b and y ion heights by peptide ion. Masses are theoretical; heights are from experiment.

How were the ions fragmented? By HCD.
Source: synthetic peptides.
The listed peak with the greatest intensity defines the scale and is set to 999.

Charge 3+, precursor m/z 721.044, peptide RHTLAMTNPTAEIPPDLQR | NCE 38
<175.119, 290> y1
<290.172, 40> b5^2
<294.167, 20> b2
<303.178, 30> y2
<314.674, 30> y5^2
<363.201, 150> y6^2
<406.216, 30> b7^2
<416.262, 320> y3
<463.237, 90> b8^2
<508.299, 80> b4
<531.289, 100> y4
<579.336, 170> b5
<628.341, 250> y5
<710.377, 160> b6
<725.394, 999> y6
<811.424, 110> b7
<838.478, 100> y7
<925.467, 420> b8
<967.521, 140> y8
<1038.558, 120> y9
<1123.568, 30> b10
<1323.647, 90> b12

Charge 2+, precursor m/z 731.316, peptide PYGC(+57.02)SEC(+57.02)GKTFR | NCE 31
<175.119, 150> y1
<261.123, 230> b2
<318.145, 140> b3
<322.187, 60> y2
<423.235, 140> y3
<478.175, 80> b4
<492.732, 40> y8^2
<551.330, 20> y4
<572.747, 90> y9^2
<601.258, 470> y10^2
<608.352, 140> y5
<682.790, 619> y11^2
<768.382, 230> y6
<897.425, 170> y7
<984.457, 420> y8
<1039.397, 40> b9
<1144.487, 190> y9
<1201.509, 999> y10
<1287.513, 20> b11
<1364.572, 290> y11

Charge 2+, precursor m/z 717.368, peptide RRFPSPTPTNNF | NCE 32
<166.086, 77> y1
<280.129, 184> y2
<313.210, 215> b2
<394.172, 123> y3
<421.735, 108> b7^2
<460.278, 123> b3
<495.220, 46> y4
<520.785, 215> b9^2
<577.807, 630> b10^2
<592.273, 999> y5
<634.828, 738> b11^2
<790.373, 246> y7
<974.458, 246> y9
<1121.526, 200> y10
<1277.627, 138> y11

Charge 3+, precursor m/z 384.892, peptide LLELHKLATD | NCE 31
<134.045, 639> y1
<227.175, 220> b2
<235.092, 929> y2
<306.130, 70> y3
<342.687, 929> y6^2
<356.218, 80> b3
<367.732, 40> b6^2
<399.229, 999> y7^2
<463.751, 400> y8^2
<520.293, 879> y9^2
<547.309, 819> y5
<606.361, 40> b5
<684.367, 829> y6
<734.456, 230> b6
<797.452, 410> y7
<926.494, 100> y8

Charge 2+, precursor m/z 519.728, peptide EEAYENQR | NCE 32
<175.119, 100> y1
<259.092, 210> b2
<303.178, 80> y2
<330.130, 50> b3
<355.167, 70> y5^2
<390.685, 30> y6^2
<417.220, 529> y3
<546.263, 999> y4
<709.326, 729> y5
<780.363, 869> y6
<909.406, 60> y7

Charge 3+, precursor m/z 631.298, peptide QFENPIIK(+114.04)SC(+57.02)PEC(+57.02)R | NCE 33
<175.119, 90> y1
<276.134, 60> b2
<281.126, 90> y4^2
<335.150, 190> y2
<361.141, 30> y5^2
<405.177, 40> b3
<464.192, 50> y3
<519.220, 120> b4
<525.726, 130> y7^2
<561.245, 919> y4
<582.268, 100> y8^2
<616.273, 60> b5
<687.337, 180> y10^2
<721.276, 320> y5
<729.357, 50> b6
<808.308, 999> y6
<842.441, 30> b7
<1050.446, 500> y7
<1163.530, 370> y8
<1276.614, 30> y9

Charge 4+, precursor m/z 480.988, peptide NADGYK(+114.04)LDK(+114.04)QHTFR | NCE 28
<175.119, 50> y1
<186.087, 200> b2
<280.651, 60> y4^2
<301.114, 30> b3
<322.187, 70> y2
<344.680, 20> y5^2
<349.177, 30> y7^3
<358.136, 20> b4
<382.172, 10> b6^2
<386.872, 80> y8^3
<423.235, 170> y3
<465.749, 310> y6^2
<467.585, 160> y9^3
<521.199, 20> b5
<521.939, 300> y10^3
<523.262, 689> y7^2
<540.946, 430> y11^3
<560.294, 330> y4
<579.289, 629> y12^3
<579.804, 999> y8^2
<582.945, 50> b13^3
<602.968, 320> y13^3
<688.353, 70> y5
<700.873, 260> y9^2
<763.337, 10> b6
<782.405, 50> y10^2
<810.916, 70> y11^2
<868.429, 20> y12^2
<930.490, 20> y6
<1045.517, 20> y7
<1158.601, 10> y8

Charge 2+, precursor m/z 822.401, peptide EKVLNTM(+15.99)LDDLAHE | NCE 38
<148.060, 30> y1
<258.145, 280> b2
<285.119, 999> y2
<356.156, 250> y3
<357.213, 519> b3
<469.241, 120> y4
<470.297, 80> b4
<584.267, 90> y5
<584.340, 10> b5
<699.294, 70> y6
<812.378, 60> y7
<959.414, 20> y8
<1060.462, 20> y9
<1174.505, 20> y10
<1287.589, 10> y11

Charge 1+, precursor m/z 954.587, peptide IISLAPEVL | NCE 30
<132.102, 40> y1
<227.175, 170> b2
<231.170, 120> y2
<314.207, 210> b3
<427.292, 80> b4
<457.266, 999> y4
<498.329, 130> b5
<528.303, 140> y5

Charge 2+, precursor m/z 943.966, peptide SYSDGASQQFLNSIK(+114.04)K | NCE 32
<147.113, 140> y1
<251.103, 360> b2
<338.135, 100> b3
<389.251, 999> y2
<453.162, 40> b4
<502.335, 190> y3
<510.183, 70> b5
<581.220, 100> b6
<589.367, 480> y4
<703.410, 609> y5
<796.311, 30> b8
<816.494, 529> y6
<818.918, 50> y14^2
<900.450, 80> y15^2
<963.562, 609> y7
<1071.438, 40> b10
<1091.621, 430> y8
<1219.679, 170> y9
<1306.711, 599> y10
<1377.749, 120> y11
<1434.770, 200> y12
<1549.797, 50> y13
<1636.829, 80> y14

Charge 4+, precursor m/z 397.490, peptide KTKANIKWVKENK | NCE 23
<261.156, 91> y2
<442.935, 91> b11^3
<480.949, 91> b12^3
<486.952, 999> y12^3
<615.354, 182> y10^2

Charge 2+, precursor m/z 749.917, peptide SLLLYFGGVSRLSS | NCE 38
<106.050, 10> y1
<193.082, 30> y2
<201.123, 999> b2
<314.207, 859> b3
<427.292, 110> b4
<462.267, 50> y4
<549.299, 100> y5
<648.367, 50> y6
<705.389, 160> y7
<706.401, 30> y13^2
<762.410, 719> y8
<909.479, 809> y9
<1072.542, 729> y10
<1185.626, 260> y11
<1193.668, 20> b11
<1298.710, 80> y12

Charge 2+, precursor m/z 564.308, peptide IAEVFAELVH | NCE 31
<156.077, 999> y1
<185.128, 639> b2
<255.145, 150> y2
<314.171, 619> b3
<358.192, 80> y6^2
<368.229, 130> y3
<413.239, 180> b4
<497.272, 150> y4
<560.308, 140> b5
<568.309, 320> y5
<715.377, 629> y6
<760.388, 50> b7
<814.446, 300> y7
<943.488, 330> y8
<1014.525, 290> y9

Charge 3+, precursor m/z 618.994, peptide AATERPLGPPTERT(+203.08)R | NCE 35
<143.081, 180> b2
<175.119, 170> y1
<244.129, 70> b3
<313.666, 30> b6^2
<318.177, 190> y3^2
<479.246, 20> y2
<529.273, 250> b5
<530.275, 150> y7^2
<546.296, 30> b11^2
<558.786, 140> y8^2
<615.328, 40> y9^2
<663.854, 819> y10^2
<688.868, 100> b13^2
<739.410, 120> b7
<796.431, 999> b8
<806.426, 80> y12^2
<840.931, 30> b14^2
<856.950, 60> y13^2
<962.490, 30> y6
<1220.627, 90> b12